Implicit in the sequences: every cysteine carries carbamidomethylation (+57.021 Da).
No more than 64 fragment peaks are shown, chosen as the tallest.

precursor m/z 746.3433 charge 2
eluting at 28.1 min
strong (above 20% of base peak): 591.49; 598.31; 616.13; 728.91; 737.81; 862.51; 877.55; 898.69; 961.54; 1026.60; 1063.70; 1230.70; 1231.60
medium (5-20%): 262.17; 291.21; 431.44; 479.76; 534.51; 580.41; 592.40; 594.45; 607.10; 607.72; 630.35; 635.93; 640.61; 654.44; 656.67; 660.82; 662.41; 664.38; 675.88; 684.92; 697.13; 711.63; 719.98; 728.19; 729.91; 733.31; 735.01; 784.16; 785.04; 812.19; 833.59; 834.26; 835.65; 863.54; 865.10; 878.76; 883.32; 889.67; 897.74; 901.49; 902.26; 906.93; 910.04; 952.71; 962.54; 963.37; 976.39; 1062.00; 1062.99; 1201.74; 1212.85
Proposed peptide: TCPATVEAAGNEGSK
Estimated probability: 99%
Not ruled out: none
Mods: only the fixed ones | Chemical formula: C59H98N18O25S | Calculated mass: 1490.6671 Da | Mass error: +3.3 ppm | Backbone bonds with an ion: 7 of 14 | Species: Trypanosoma brucei | Observed mass: 1490.672 Da | Stretches of unproven order: T1-C2, P3-T5, G10-E12, G13-K15
Peak labels:
291.21,y3
591.49,y6
662.41,y7
733.31,y8
862.51,y9
961.54,y10
1230.70,y13
616.13,y13(2+)
262.17,b2
630.35,b6
901.49,b9
1201.74,b12
592.40,y6 isotope
863.54,y9 isotope
962.54,y10 isotope
1231.60,y13 isotope

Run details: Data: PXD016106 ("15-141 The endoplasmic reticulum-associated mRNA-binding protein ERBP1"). The sample was prepared from Trypanosoma brucei. The sample: material: bloodstream-form cells, affinity-purified protein complexes; extract: tandem affinity purification eluate. Proteins were cut into peptides with trypsin. The spectra come from LTQ Orbitrap, and fragmentation was by CID. Fragment m/z values are accurate only to about 0.5.